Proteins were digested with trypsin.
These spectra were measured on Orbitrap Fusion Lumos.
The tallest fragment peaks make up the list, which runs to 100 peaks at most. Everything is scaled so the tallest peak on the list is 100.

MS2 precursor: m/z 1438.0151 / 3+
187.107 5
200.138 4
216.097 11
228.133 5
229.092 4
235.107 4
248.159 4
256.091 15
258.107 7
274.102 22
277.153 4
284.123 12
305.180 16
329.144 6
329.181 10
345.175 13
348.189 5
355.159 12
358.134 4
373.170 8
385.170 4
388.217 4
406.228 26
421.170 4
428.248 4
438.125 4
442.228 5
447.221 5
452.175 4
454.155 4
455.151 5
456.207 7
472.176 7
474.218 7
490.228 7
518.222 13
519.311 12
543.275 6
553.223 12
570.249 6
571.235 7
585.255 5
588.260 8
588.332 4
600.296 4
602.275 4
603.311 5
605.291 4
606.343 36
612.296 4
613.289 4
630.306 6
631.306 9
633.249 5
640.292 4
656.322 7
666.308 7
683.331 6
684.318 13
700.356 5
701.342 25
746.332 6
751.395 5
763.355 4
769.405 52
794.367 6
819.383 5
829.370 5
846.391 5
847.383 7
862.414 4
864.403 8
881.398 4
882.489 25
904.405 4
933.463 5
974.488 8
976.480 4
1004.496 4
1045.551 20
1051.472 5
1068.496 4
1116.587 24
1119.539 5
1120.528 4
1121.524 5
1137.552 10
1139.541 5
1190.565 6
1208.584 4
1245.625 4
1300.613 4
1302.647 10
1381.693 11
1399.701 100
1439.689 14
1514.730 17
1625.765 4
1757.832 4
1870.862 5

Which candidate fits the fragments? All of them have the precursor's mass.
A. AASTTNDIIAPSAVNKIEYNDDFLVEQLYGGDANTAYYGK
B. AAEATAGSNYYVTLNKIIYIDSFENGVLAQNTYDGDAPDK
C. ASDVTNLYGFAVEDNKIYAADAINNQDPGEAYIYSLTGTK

Answer: C (ASDVTNLYGFAVEDNKIYAADAINNQDPGEAYIYSLTGTK).

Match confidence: 0.98
What each peak is:
200.14: NL-CO internal
216.10: TN internal
228.13: NL internal
229.09: NN internal
235.11: YA internal
248.16: y2
256.09: b3-H2O
258.11: AAD internal
274.10: b3
277.15: LY internal
284.12: PGE internal
305.18: y3
329.14: AADA internal
329.18: TNL internal
345.18: a4
348.19: IYA internal
355.16: b4-H2O
358.13: NQD internal
373.17: b4
388.22: y4-H2O
406.23: y4
421.17: YAAD internal
428.25: VTNL internal
447.22: FAVE internal
456.21: b5-H2O
472.18: NNQD internal
474.22: b5
518.22: PGEAY internal
519.31: y5
570.25: b6-H2O
571.24: b6-NH3
588.26: b6
588.33: y6-H2O
606.34: y6
631.31: PGEAYI internal
683.33: b7-H2O
684.32: b7-NH3
700.36: y13 2+
701.34: b7
751.40: y7-H2O
769.41: y7
846.39: b8-H2O
847.38: b8-NH3
864.40: b8
882.49: y8
904.41: b9-NH3
1045.55: y9
1051.47: b10-NH3
1068.50: b10
1116.59: y10
1120.53: b21-H2O 2+
1121.52: b11-H2O
1139.54: b11
1245.63: y11
1302.65: y12
1381.69: y13-H2O
1399.70: y13
1514.73: y14
1625.77: y15-NH3
1870.86: y17